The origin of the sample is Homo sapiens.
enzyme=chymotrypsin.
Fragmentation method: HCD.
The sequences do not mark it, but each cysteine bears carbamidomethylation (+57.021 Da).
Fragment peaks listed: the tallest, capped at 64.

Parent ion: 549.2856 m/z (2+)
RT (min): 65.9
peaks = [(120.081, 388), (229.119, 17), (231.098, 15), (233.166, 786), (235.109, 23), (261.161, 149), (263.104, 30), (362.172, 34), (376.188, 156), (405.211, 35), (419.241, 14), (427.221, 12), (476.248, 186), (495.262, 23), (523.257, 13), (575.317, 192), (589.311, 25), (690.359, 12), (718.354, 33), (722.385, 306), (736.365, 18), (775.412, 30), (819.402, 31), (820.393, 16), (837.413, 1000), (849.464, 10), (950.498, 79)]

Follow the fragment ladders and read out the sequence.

The uncharged mass of the precursor at m/z 549.2856 (2+) is 1096.557 Da.

y ladder from the C-terminus, baseline water + proton = 19.018:
y? 405.211: +386.193 = an unread stretch
y? 476.248: +71.037 = A
y? 575.317: +99.069 = V
y? 722.385: +147.068 = F
y? 837.413: +115.028 = D
y? 950.498: +113.085 = L/I
The whole peptide (MH+) lies 147.07 above the last y ion, matching F

b series, N-terminal residue first, counted from a proton (1.007):
b2 261.161: +260.154 = perhaps F + L/I (order unknown)
b3 376.188: +115.027 = D
b4 523.257: +147.069 = F
b? 849.464: +326.207 = an unread stretch
End of the b ladder to MH+ - H2O: 230.09 = perhaps E + T, or M + V (order unknown)

The complement of y 405.211 lies 156.10 from b 849.464: R

Partial sequence: FLDFVAR[230.09]. Read L as L or I.

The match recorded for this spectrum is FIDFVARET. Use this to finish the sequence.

ET accounts for the 230.09 gap (calc. 230.090).
Its calculated mass is 1096.555 Da, and the precursor gives 1096.557.

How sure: near certain, 99%
Assigned peaks: 837.413 is y7+ | 233.166 is a2+ | 120.081 is imm. F | 722.385 is y6+ | 575.317 is y5+ | 476.248 is y4+ | 376.188 is b3+ | 261.161 is b2+ | 950.498 is y8+ | 405.211 is y3+ | 362.172 is int(DFV) | 819.402 is y7-H2O+ | 263.104 is int(DF) | 495.262 is a4+ | 235.109 is int(DF-CO) | 229.119 is int(ID) | 820.393 is y7-NH3+ | 231.098 is y2-H2O+ | 523.257 is b4+ | 849.464 is b7+